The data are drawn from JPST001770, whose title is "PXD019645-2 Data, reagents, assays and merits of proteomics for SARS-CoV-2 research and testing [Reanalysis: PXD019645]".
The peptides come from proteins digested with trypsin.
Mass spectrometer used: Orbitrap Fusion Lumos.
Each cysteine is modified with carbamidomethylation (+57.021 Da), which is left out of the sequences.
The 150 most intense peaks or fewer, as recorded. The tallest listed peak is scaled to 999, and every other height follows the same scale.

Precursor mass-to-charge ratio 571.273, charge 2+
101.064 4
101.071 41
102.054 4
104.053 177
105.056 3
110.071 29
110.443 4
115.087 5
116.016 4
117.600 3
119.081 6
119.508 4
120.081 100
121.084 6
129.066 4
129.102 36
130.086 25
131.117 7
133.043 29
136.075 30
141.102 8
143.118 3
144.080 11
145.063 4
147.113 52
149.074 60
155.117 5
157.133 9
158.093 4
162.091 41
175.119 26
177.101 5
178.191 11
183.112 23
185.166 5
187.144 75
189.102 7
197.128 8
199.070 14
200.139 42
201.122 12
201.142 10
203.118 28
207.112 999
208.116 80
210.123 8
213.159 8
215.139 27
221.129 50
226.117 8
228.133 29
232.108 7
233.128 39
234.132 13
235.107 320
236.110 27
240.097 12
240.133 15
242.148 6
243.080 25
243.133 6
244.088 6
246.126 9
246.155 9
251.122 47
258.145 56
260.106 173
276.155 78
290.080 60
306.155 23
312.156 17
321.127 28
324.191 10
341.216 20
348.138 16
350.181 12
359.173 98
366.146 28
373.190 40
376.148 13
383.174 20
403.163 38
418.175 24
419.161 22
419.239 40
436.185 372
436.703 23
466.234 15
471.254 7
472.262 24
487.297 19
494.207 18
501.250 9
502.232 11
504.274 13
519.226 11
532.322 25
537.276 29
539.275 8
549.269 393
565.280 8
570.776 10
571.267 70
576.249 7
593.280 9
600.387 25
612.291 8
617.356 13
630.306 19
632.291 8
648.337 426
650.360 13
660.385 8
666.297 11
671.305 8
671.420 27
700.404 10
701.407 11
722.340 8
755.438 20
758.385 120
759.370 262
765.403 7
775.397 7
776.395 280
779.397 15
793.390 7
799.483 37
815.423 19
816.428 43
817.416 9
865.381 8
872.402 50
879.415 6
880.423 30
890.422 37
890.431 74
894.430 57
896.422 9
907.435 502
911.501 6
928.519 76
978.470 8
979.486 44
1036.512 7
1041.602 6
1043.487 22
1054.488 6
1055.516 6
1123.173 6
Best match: SFMQVLCEK
Confidence in the match: firm
Not ruled out: nothing close
PTMs: only the fixed ones
Molecular formula: C49H80N12O15S2
Bonds covered: 7 of 8
Order taken from the database: S1-F2
Ion assignments: 207.112 -> a2, 907.435 -> y7, 648.337 -> y5, 549.269 -> y4, 436.185 -> y3, 235.107 -> b2, 776.395 -> y6, 759.370 -> y6-17, 104.053 -> M immonium, 260.106 -> internal MQ, 758.385 -> y6-18, 120.081 -> F immonium, 359.173 -> internal MQV, 208.116 -> a2 M+1, 276.155 -> y2, 571.267 -> prec^2, 290.080 -> internal CE, 258.145 -> y2-18, 147.113 -> y1, 200.139 -> internal QV-28, 101.071 -> Q immonium, 373.190 -> internal VLC, 403.163 -> internal LCE, 129.102 -> y1-18, 228.133 -> internal QV, 133.043 -> C(cam) immonium, 366.146 -> b3, 236.110 -> b2 M+1, 130.086 -> y1-17, 418.175 -> y3-18, 419.161 -> y3-17, 341.216 -> internal QVL, 494.207 -> b4, 348.138 -> b3-18, 502.232 -> internal VLCE, 201.142 -> internal QV-28 M+1, 593.280 -> b5, 501.250 -> internal QVLC, 213.159 -> internal VL, 565.280 -> a5, 576.249 -> b5-17, 121.084 -> F immonium M+1, 185.166 -> internal VL-28, 102.054 -> E immonium, 105.056 -> M immonium M+1